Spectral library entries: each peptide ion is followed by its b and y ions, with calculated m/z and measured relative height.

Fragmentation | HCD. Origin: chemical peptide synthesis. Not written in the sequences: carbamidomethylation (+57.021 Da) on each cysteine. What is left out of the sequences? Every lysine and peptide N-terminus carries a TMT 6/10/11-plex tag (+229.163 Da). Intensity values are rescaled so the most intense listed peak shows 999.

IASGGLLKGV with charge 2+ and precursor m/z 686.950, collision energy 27
343.254 639 <b1>
414.291 390 <b2>
501.323 150 <b3>
532.366 150 <y3>
558.345 90 <b4>
599.900 999 <b8++>
615.366 40 <b5>
628.411 400 <b9++>
645.450 160 <y4>
728.450 130 <b6>
815.555 70 <y6>
841.534 130 <b7>
872.577 130 <y7>
959.609 210 <y8>
1030.646 450 <y9>

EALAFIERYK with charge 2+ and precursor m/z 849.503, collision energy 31
359.213 699 <b1>
376.276 999 <y1>
430.250 629 <b2>
539.339 270 <y2>
542.821 30 <y6++>
543.334 669 <b3>
580.337 180 <b8++>
614.371 569 <b4>
634.882 60 <y8++>
661.869 110 <b9++>
670.400 729 <y9++>
695.440 659 <y3>
761.440 300 <b5>
824.483 200 <y4>
874.524 220 <b6>
937.567 280 <y5>
1003.566 440 <b7>
1084.635 490 <y6>
1155.672 589 <y7>
1159.667 140 <b8>
1268.756 420 <y8>
1322.731 170 <b9>
1339.794 490 <y9>

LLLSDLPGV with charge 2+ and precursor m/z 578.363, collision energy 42
175.108 40 <y2>
272.160 609 <y3>
343.254 290 <b1>
456.338 330 <b2>
569.422 160 <b3>
656.454 70 <b4>
771.481 999 <b5>
884.565 50 <b6>

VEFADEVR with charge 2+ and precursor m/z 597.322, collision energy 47
175.119 999 <y1>
274.187 859 <y2>
329.239 340 <b1>
403.230 460 <y3>
458.281 539 <b2>
518.257 60 <y4>
605.350 310 <b3>
676.387 160 <b4>
736.362 120 <y6>
791.414 659 <b5>
865.405 50 <y7>
920.456 90 <b6>

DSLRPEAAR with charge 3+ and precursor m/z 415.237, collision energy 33
175.119 380 <y1>
246.156 30 <y2>
272.148 230 <y5++>
317.193 160 <y3>
345.197 240 <b1>
350.198 30 <y6++>
351.211 509 <b4++>
399.737 30 <b5++>
406.741 80 <y7++>
432.229 380 <b2>
446.236 110 <y4>
450.257 699 <y8++>
464.258 270 <b6++>
499.777 260 <b7++>
535.296 290 <b8++>
543.289 999 <y5>

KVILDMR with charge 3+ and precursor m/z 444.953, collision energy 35
175.119 160 <y1>
294.218 80 <b1++>
306.159 999 <y2>
343.752 120 <b2++>
400.294 160 <b3++>
421.186 10 <y3>
456.836 90 <b4++>
514.349 869 <b5++>
534.270 20 <y4>
579.870 20 <b6++>
647.354 30 <y5>
746.423 20 <y6>

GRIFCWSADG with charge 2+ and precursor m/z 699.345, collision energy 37
191.066 180 <y2>
262.103 30 <y3>
287.192 10 <b1>
349.135 20 <y4>
432.242 190 <b5++>
443.293 60 <b2>
525.281 180 <b6++>
556.377 20 <b3>
568.797 490 <b7++>
604.316 210 <b8++>
661.829 999 <b9++>
703.445 50 <b4>
863.476 40 <b5>
1049.555 30 <b6>
1136.587 30 <b7>

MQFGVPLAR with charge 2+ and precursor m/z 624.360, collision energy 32
175.119 659 <y1>
246.156 40 <y2>
359.240 20 <y3>
361.211 320 <b1>
456.293 230 <y4>
489.269 240 <b2>
555.361 30 <y5>
612.383 190 <y6>
636.338 130 <b3>
693.359 390 <b4>
759.451 240 <y7>
792.428 999 <b5>
887.510 360 <y8>
1002.564 210 <b7>
1073.602 220 <b8>

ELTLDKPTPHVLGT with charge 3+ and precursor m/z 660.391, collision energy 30
573.345 54 <b3>
579.860 648 <b6++>
589.858 108 <y9++>
623.351 81 <y6>
628.387 27 <b7++>
678.911 999 <b8++>
727.437 27 <b9++>
795.966 702 <b10++>
801.456 297 <b5>
821.452 27 <y8>
845.501 108 <b11++>

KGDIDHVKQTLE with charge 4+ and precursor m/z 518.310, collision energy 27
148.060 143 <y1>
261.145 143 <y2>
375.554 571 <b6+++>
380.242 214 <b3++>
408.576 214 <b7+++>
490.251 71 <y4>
494.297 999 <b5++>
527.662 999 <b8+++>
542.322 71 <y7++>
562.827 785 <b6++>
570.349 285 <b9+++>
604.031 143 <b10+++>
641.726 71 <b11+++>
847.509 214 <y5>

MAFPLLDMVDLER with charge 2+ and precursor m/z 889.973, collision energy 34
175.119 420 <y1>
361.211 559 <b1>
417.246 769 <y3>
432.248 819 <b2>
579.316 999 <b3>
762.381 659 <y6>
789.453 220 <b5>
902.537 120 <b6>
1017.564 440 <b7>
1148.604 50 <b8>
1200.629 869 <y10>
1347.698 200 <y11>
1362.700 200 <b10>
1418.735 330 <y12>